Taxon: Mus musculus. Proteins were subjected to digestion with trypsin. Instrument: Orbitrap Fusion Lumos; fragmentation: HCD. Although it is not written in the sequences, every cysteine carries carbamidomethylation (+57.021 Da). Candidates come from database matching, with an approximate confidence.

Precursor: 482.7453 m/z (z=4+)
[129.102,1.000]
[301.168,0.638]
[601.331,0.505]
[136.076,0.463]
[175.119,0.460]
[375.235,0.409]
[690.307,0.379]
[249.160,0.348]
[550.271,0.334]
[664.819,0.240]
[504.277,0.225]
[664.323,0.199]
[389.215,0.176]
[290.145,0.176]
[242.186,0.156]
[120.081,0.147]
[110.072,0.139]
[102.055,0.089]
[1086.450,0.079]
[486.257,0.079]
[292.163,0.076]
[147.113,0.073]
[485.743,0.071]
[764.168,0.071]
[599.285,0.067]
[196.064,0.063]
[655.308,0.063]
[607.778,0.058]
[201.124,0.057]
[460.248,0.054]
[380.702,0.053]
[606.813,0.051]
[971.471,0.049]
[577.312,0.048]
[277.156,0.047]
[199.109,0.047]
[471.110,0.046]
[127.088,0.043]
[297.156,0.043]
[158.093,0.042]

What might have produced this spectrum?
1. LKNCSRPNELDPESLR (98%)

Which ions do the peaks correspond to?
102.055	imm E
158.093	y1-NH3+
175.119	y1+
201.124	int. SL
242.186	b2+
292.163	y5-H2O++
301.168	y5++
375.235	y3+
485.743	b8++
504.277	y4+
550.271	b9++
601.331	y5+
606.813	b10++
664.323	b11++
664.819	b11++ isotope